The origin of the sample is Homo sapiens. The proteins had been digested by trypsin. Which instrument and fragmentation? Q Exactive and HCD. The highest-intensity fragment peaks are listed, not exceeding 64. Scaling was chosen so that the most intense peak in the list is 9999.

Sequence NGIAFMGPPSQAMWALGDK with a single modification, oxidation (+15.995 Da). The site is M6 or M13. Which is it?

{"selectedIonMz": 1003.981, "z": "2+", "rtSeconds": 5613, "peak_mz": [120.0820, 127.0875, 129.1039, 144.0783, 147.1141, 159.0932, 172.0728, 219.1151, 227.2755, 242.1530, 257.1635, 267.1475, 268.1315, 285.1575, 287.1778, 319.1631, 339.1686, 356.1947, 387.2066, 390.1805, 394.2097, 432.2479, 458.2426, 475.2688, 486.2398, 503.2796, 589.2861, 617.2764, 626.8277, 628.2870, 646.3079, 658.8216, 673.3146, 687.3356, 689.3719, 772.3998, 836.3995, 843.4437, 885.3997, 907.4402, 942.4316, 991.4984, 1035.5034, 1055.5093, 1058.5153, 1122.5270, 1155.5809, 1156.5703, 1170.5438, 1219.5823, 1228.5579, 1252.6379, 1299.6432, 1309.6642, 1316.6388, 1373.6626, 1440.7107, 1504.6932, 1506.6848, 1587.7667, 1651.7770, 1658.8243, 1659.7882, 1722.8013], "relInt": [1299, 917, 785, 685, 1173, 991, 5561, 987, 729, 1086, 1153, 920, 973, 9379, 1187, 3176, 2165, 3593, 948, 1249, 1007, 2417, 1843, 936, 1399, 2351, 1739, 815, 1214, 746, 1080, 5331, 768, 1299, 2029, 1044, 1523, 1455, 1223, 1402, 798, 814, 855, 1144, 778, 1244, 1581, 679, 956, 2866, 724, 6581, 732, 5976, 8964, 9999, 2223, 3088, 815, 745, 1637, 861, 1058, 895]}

M13 is the modified position, so the peptide reads NGIAFMGPPSQAM[Oxidation]WALGDK. The ion evidence from y_12^2+ at 658.8216, y_12 at 1316.6388 and y_13 at 1373.6626 matches a modified M13 and not a modification on M6.

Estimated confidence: confident, 99%
Fragment matches: imm F (120.0820); y_1-18 (129.1039); a_2 (144.0783); y_1 (147.1141); imm W (159.0932); b_2 (172.0728); internal AF (219.1151); internal GIA (242.1530); a_3 (257.1635); b_3-18 (267.1475); b_3-17 (268.1315); b_3 (285.1575); y_3 (319.1631); b_4-17 (339.1686); b_4 (356.1947); y_4 (432.2479); b_5-17 (486.2398); y_5 (503.2796); b_6-17 (617.2764); y_12-64^2+ (626.8277); y_12^2+ (658.8216); b_7-18 (673.3146); y_13^2+ (687.3356); y_6 (689.3719); y_7-64 (772.3998); y_7 (836.3995); y_8-64 (843.4437); y_8 (907.4402); y_9 (1035.5034); y_10 (1122.5270); y_11-64 (1155.5809); y_11 (1219.5823); y_12-64 (1252.6379); y_13-64 (1309.6642); y_12 (1316.6388); y_13 (1373.6626); y_14-64 (1440.7107); b_14 (1504.6932); y_15-64 (1587.7667); y_15 (1651.7770); y_16 (1722.8013)